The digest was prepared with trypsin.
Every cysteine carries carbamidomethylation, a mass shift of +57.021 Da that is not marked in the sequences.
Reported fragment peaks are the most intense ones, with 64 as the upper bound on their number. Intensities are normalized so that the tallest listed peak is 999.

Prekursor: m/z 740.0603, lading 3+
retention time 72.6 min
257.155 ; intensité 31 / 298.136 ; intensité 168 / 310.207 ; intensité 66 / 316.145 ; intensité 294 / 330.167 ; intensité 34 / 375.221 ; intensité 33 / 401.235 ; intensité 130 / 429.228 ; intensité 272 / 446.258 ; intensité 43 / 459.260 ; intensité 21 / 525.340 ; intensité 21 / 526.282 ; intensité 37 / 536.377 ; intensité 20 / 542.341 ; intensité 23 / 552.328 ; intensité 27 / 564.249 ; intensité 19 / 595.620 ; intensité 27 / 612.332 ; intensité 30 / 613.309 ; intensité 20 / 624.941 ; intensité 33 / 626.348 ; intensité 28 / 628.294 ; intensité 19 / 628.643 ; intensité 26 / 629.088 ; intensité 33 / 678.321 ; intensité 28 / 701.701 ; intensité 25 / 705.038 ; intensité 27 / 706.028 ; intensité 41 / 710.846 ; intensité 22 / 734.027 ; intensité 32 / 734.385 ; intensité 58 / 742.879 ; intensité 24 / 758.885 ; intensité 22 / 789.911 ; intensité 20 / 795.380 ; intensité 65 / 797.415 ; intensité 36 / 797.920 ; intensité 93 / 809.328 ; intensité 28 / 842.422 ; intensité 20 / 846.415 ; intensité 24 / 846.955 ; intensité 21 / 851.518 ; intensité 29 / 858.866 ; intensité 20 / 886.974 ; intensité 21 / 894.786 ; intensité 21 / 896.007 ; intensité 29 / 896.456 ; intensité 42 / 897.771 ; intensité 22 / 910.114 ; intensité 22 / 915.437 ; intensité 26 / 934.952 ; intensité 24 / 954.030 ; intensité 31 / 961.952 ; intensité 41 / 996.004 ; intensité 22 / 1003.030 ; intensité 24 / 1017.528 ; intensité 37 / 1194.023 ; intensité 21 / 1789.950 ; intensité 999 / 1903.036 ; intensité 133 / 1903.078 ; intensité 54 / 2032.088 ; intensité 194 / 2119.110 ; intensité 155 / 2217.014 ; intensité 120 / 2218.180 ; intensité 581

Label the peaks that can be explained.
298.136 -> b3-H2O, 316.145 -> b3, 330.167 -> internal SEI, 375.221 -> y3, 401.235 -> a4, 429.228 -> b4, 446.258 -> y4, 526.282 -> b5, 536.377 -> internal PVLIL, 734.385 -> parent-NH3+++, 795.380 -> y7, 797.415 -> y14++, 846.955 -> y15++, 851.518 -> b8, 886.974 -> b16++, 1789.950 -> y16, 1903.036 -> y17, 2032.088 -> y18, 2119.110 -> y19, 2218.180 -> parent

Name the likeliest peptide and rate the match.
* VSEIPVLILSKEDYADALDK | 99%